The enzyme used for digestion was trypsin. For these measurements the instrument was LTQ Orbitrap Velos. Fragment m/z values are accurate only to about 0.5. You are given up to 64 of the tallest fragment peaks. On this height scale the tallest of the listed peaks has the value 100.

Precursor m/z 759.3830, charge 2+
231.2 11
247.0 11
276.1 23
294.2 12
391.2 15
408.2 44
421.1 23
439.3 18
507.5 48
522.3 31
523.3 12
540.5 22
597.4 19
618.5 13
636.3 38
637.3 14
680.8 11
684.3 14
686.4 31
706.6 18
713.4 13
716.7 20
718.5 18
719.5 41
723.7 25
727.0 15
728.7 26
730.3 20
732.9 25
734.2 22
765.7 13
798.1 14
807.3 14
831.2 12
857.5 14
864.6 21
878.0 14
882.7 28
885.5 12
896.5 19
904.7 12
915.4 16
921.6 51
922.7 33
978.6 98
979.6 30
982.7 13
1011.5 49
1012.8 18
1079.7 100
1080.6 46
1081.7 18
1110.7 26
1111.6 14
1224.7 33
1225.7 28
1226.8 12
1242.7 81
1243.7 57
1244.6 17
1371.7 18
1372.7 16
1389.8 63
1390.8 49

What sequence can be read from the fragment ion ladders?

Precursor m/z 759.3830 at 2+ works out to 1516.751 Da neutral mass.

The y ions, taken from the C-terminus, build up from water plus a proton (19.018):
y2 294.2: +275.2 = tentatively C(+57.02) + D, or F + K/Q, or K/Q + M(+15.99), order unknown
y3 408.2: +114.0 = N
y4 507.5: +99.3 = V
y5 636.3: +128.8 = E
y7 864.6: +228.3 = tentatively D + L/I, or E + V, or M + P, or N + N, order unknown
y8 921.6: +57.0 = G
y9 978.6: +57.0 = G
y10 1079.7: +101.1 = T
y11 1242.7: +163.0 = Y
y12 1389.8: +147.1 = F
Final y -> MH+: 128.0 = K/Q

b series, N-terminal end first, starting from the mass of a proton (1.007):
b 439.3: +438.3 = a gap, left open
b 597.4: +158.1 = tentatively A + S, or G + T, order unknown
b 1011.5: +414.1 = a gap, left open
b 1110.7: +99.2 = V
b 1224.7: +114.0 = N
b 1371.7: +147.0 = F
Beyond the last b ion, up to the whole peptide (MH+, less water): 128.0 = K/Q

These singly charged ions give only part of the sequence: (K/Q)FYTGG[gap 228.3]EVNF(K/Q).

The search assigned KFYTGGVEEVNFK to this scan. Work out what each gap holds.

228.3 = VE (calculated 228.111)
Total: 1516.756 Da calculated, 1516.751 Da from the precursor.

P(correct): 0.99
Assigned peaks: {"294.2": "y2", "391.2": "y3-NH3", "408.2": "y3", "439.3": "b3", "507.5": "y4", "522.3": "b4-H2O", "540.5": "b4 or y10++", "597.4": "b5", "618.5": "y5-H2O", "636.3": "y5", "637.3": "y5 M+1", "686.4": "b12++ or y12-H2O++", "864.6": "y7", "921.6": "y8", "922.7": "y8 M+1", "978.6": "y9", "979.6": "y9 M+1", "1011.5": "b9", "1079.7": "y10", "1080.6": "y10 M+1", "1110.7": "b10", "1111.6": "b10 M+1", "1224.7": "b11", "1242.7": "y11", "1243.7": "y11 M+1", "1371.7": "b12", "1389.8": "y12", "1390.8": "y12 M+1"}